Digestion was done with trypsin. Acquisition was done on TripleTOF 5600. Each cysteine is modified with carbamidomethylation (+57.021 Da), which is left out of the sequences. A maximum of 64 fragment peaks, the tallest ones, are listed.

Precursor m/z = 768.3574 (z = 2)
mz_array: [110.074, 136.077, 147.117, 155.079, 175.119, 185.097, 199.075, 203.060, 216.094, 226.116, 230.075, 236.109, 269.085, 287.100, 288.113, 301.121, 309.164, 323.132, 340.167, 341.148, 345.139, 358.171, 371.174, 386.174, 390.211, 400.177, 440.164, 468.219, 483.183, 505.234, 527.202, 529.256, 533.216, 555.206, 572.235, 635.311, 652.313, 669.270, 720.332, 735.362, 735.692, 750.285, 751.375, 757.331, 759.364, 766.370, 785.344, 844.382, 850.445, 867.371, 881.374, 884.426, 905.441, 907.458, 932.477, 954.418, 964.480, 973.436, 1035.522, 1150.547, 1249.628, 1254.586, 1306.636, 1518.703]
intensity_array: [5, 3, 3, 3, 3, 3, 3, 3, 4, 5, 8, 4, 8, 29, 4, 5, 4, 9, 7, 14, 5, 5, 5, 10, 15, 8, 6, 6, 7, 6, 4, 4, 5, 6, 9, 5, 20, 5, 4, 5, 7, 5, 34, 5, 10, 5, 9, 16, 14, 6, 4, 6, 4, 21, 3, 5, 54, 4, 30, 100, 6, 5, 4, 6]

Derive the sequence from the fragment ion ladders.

Neutral precursor mass: 1534.700 Da, from m/z 768.3574 at charge 2+.

y series | from C-terminus | start H2O + H+ (19.018):
y1 175.119: +156.101 = R
y? 390.211: +215.092 = maybe N + T, or Q + S; order not shown
y? 505.234: +115.023 = D
y? 652.313: +147.079 = F
y? 751.375: +99.062 = V
y? 850.445: +99.070 = V
y? 907.458: +57.013 = G
y? 964.480: +57.022 = G
y? 1035.522: +71.042 = A
y? 1150.547: +115.025 = D
y? 1249.628: +99.081 = V
y? 1306.636: +57.008 = G
Taking the last y ion from MH+ leaves 229.07 = maybe D + N; order not shown

Take a proton (1.007) as the start and read the b series from the N-terminus:
b2 230.075: +229.068 = maybe D + N; order not shown
b3 287.100: +57.025 = G
b4 386.174: +99.074 = V
b? 572.235: +186.061 = maybe W, or A + D, or E + G; order not shown
b? 785.344: +213.109 = maybe G + R, or N + V; order not shown
b? 884.426: +99.082 = V

That gives <gap 229.068>GVDAGGVVFD<gap 215.092>R; these steps do not settle the rest.

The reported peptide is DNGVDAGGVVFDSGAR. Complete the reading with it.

DN accounts for the 229.068 gap (calc. 229.070).
SGA accounts for the 215.092 gap (calc. 215.091).
Calculated mass 1534.701 Da; observed 1534.700 Da.

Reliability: very high
What each peak is: 175.119 (y1 +R); 390.211 (y4 +SGA); 505.234 (y5 +D); 652.313 (y6 +F); 751.375 (y7 +V); 850.445 (y8 +V); 907.458 (y9 +G); 964.480 (y10 +G); 1035.522 (y11 +A); 1150.547 (y12 +D); 1249.628 (y13 +V); 1306.636 (y14 +G); 230.075 (b2 +DN); 287.100 (b3 +G); 386.174 (b4 +V); 572.235 (b6 +DA); 785.344 (b9 +GGV); 884.426 (b10 +V); 269.085 (b3-H2O); 483.183 (b5-H2O); 555.206 (b6-NH3); 867.371 (b10-NH3); 358.171 (a4); 759.364 (precursor-H2O²⁺)